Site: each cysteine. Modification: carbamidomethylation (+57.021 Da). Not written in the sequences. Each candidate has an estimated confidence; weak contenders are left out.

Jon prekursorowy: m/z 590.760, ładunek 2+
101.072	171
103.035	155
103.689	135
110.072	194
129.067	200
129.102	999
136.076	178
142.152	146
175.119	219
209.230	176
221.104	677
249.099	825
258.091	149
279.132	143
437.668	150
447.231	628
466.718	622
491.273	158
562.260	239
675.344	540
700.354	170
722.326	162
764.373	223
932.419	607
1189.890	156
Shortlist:
1. (pyro)-QHPCLDGSAGR [99%]
Modified residues: cyclisation to pyroglutamate on the N-terminus; Formula: C47H73N17O17S; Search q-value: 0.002; Taxon: Homo sapiens; Measured neutral mass: 1179.505 Da
Peak labels:
b2	249.099
a2	221.104
y5	447.231
y9++	466.718
y9	932.419
y7	675.344
y6	562.260
y1	175.119
internal AG	129.067
imm(H)	110.072
imm(Q)	101.072
internal PC	258.091

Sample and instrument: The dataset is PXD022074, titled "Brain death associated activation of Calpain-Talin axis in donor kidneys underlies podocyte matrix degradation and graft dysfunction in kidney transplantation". This sample is of Homo sapiens origin. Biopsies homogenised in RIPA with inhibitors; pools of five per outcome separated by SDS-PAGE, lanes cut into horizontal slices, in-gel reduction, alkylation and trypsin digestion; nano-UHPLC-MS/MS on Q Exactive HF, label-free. The sample: run type: fraction series; material: kidney cortex biopsy, pooled; fraction: gel slice 08. Proteins were digested with trypsin. The instrument used was Q Exactive HF.